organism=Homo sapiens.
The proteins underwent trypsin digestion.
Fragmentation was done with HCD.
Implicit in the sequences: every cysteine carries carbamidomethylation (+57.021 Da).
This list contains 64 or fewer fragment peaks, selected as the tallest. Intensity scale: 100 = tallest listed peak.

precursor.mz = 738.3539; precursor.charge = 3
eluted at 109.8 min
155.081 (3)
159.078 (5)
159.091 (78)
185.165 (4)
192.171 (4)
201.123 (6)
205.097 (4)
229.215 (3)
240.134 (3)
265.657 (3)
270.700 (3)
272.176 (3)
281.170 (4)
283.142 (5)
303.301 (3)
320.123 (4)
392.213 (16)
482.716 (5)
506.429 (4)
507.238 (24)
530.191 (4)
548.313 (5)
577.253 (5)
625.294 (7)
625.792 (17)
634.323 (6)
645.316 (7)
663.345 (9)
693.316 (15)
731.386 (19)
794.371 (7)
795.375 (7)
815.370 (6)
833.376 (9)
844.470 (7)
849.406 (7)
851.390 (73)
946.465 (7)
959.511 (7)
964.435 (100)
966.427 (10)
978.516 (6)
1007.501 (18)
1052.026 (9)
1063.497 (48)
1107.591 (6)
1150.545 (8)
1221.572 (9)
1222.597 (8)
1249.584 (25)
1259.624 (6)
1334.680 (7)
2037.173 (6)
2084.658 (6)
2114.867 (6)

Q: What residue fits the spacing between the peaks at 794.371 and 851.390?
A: The gap amounts to 57.019; the matching residue is glycine (G) at residue mass 57.021.

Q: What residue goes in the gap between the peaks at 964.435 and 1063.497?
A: The spacing comes out at 99.062. That corresponds to valine (V), residue mass 99.068.

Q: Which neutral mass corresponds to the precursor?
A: Result 2212.040 Da; calc: (m/z − 1.00728) × 3.

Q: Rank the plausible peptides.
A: RLGTGCFGDVWLGTWN(deam)GSTK, probability 99%

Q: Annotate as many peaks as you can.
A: 392.213 = y4, 507.238 = y5 +N(deam), 693.316 = y6 +W, 794.371 = y7 +T, 851.390 = y8 +G, 1150.545 = y10 +WL, 645.316 = b6, 849.406 = b8 +FG, 964.435 = b9 +D, 482.716 = b9^2+, 1063.497 = b10 +V, 1249.584 = b11 +W, 625.294 = b11^2+, 159.091 = y3-18^2+, 833.376 = y8-18, 946.465 = y9-18, 159.078 = internal GT, 205.097 = internal FG, 320.123 = internal FGD, 795.375 = y7 iso1

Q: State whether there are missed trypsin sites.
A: 1, C-terminal to R1.

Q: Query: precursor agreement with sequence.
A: Referenced to the computed m/z of 738.3530, the error is +1.2 ppm.

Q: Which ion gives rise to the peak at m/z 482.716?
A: Assignment for m/z 482.716: b9^2+, i.e. the first 9 residues (RLGTGCFGD), charge 2+.